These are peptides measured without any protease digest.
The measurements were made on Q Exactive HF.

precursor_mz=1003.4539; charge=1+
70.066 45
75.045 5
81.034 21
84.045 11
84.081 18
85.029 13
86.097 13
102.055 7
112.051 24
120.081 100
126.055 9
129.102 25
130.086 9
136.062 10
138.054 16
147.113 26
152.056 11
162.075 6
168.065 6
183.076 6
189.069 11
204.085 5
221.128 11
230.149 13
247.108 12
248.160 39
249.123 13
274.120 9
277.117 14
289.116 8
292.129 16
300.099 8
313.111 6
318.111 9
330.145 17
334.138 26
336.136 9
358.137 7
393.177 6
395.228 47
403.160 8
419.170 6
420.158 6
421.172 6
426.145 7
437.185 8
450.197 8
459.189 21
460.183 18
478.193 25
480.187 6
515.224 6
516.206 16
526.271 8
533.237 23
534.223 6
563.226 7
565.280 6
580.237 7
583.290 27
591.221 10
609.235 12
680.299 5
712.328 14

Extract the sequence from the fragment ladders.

Given a precursor m/z of 1003.4539 and a charge of 1+, the neutral mass equals 1002.447 Da.

y fragments, read from the C-terminus, starting with one water and one proton (19.018):
y1 147.113: +128.095 = K
y2 248.160: +101.047 = T
y3 395.228: +147.068 = F
y4 526.271: +131.043 = M
y5 583.290: +57.019 = G
y6 712.328: +129.038 = E
Subtracting the last y ion from MH+: 291.13 = a mass that would fit Q + Y

Beginning at a proton (1.007), read the b ions from the N-terminus:
b(n) 292.129: +291.122 = a mass that would fit Q + Y
b(n) 421.172: +129.043 = E
b(n) 478.193: +57.021 = G
b(n) 609.235: +131.042 = M
The gap from the last b ion to the whole peptide (MH+, less water) is 376.21, which corresponds to unidentified residues

Combined: [291.122]EGMFTK. These steps give only the mass of each gap.

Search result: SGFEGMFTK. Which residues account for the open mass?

Gap 291.122 -> SGF (291.122)
Its calculated mass is 1002.448 Da, and the precursor gives 1002.447.

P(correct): 99%
Fragment annotation: 84.045 [imm(E-H2O)]; 84.081 [imm(K-NH3)]; 102.055 [imm(E)]; 120.081 [imm(F)]; 129.102 [y1-H2O]; 147.113 [y1]; 230.149 [y2-H2O]; 248.160 [y2]; 292.129 [b3]; 300.099 [int. EGM-H2O]; 318.111 [int. EGM]; 334.138 [int. GFE]; 336.136 [int. GMF]; 393.177 [a4]; 395.228 [y3]; 403.160 [b4-H2O]; 421.172 [b4]; 437.185 [int. GMFT]; 450.197 [a5]; 460.183 [b5-H2O]; 478.193 [b5]; 526.271 [y4]; 565.280 [y5-H2O]; 583.290 [y5]; 591.221 [b6-H2O]; 609.235 [b6]; 712.328 [y6]